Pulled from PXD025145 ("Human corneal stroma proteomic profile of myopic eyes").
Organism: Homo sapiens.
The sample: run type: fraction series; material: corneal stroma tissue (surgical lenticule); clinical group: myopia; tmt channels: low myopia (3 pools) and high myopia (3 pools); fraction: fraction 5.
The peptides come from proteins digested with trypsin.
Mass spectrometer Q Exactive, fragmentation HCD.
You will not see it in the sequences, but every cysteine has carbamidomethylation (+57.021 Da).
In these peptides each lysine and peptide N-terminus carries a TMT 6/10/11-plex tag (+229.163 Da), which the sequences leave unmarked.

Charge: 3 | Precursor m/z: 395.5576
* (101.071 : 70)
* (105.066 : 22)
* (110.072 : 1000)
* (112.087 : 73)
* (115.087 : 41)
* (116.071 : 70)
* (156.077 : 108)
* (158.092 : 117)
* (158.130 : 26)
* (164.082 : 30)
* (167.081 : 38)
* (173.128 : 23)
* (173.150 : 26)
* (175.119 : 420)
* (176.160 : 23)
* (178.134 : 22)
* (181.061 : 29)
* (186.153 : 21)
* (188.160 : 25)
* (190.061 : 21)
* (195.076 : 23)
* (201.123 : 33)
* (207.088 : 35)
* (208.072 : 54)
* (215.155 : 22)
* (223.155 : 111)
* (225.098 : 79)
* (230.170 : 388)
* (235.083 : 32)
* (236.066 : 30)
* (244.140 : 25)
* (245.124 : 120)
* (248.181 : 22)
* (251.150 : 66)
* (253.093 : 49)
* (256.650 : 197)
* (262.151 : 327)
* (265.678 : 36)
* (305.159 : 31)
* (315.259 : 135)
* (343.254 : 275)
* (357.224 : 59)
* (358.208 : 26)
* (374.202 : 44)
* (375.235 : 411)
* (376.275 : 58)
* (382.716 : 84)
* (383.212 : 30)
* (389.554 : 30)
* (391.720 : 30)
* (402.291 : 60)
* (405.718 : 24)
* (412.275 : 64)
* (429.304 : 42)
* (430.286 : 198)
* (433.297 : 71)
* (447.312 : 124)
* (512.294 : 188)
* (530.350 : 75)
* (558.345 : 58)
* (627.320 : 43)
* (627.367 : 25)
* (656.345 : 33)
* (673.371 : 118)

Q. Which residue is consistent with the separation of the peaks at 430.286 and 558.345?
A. Subtraction gives 128.059, which matches the residue mass of glutamine (Q) (128.059).

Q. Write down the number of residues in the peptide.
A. 8 residues in total.

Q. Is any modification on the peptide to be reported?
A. Yes. On the peptide: deamidation on N4.

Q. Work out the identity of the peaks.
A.
ion	m/z
y1	175.119
y2	262.151
y3	375.235
y4	512.294
y4 2+	256.650
y5	627.320
b1	343.254
b2	430.286
b3	558.345
b4	673.371
b5 2+	405.718
y1-NH3	158.092
y2-H2O	244.140
y2-NH3	245.124
y3-H2O	357.224
y3-NH3	358.208
y5-H2O 2+	305.159
b2-H2O	412.275
b4-NH3	656.345
a1	315.259
a2	402.291
a3	530.350
p-H2O 3+	389.554
IS-CO internal	173.128
IS internal	201.123
HI-CO internal	223.155
N(+0.98)H-CO internal	225.098
HI internal	251.150
N(+0.98)H internal	253.093
Imm-Q	101.071
Imm-H	110.072
Imm-R-NH3	112.087
cleaved tag	230.170

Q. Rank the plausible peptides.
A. LSQN(+0.98)HISR (very strong)

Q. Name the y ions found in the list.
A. y1, y2, y3, y4 and y5.